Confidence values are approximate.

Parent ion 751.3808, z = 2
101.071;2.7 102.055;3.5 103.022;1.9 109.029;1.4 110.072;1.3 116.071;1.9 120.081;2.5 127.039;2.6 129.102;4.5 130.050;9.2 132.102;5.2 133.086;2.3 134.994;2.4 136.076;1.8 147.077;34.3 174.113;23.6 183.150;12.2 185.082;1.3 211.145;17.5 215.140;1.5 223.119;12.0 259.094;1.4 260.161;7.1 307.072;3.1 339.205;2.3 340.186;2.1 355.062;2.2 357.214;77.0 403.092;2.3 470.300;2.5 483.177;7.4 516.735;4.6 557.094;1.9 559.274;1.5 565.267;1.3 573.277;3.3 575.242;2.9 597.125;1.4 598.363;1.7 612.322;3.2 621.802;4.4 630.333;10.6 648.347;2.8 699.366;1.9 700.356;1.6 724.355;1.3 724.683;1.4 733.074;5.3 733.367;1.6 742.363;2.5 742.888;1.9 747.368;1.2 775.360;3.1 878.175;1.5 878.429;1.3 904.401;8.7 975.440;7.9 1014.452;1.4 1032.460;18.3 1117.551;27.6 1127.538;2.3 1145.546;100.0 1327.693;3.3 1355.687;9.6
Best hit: SSREDSLEAGLPLQ (near certain, 99%)
Modified residues: none
Precursor mass error: +3.4 ppm
Share of listed intensity explained: 75%
Backbone bonds with an ion: 9 of 13
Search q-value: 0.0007
Order not shown by the fragments: R3-D5, S6-L7
Explained peaks: 101.071 is immonium Q, 102.055 is immonium E, 130.050 is y1-NH3, 147.077 is y1, 183.150 is int LP-CO, 211.145 is int LP, 260.161 is y2, 339.205 is y3-H2O, 340.186 is y3-NH3, 357.214 is y3, 470.300 is y4, 516.735 is b10++, 573.277 is b11++, 575.242 is b5, 598.363 is y6, 621.802 is b12++, 747.368 is a7, 775.360 is b7, 904.401 is b8, 975.440 is b9, 1014.452 is b10-H2O, 1032.460 is b10, 1117.551 is a11, 1127.538 is b11-H2O, 1145.546 is b11, 1327.693 is y12, 1355.687 is b13

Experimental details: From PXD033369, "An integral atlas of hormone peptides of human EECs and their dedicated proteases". This sample is of Homo sapiens origin. Conditions of this sample: genotype: wild type. The analysis was done without digesting the sample with a protease. Measured on Orbitrap Exploris 480.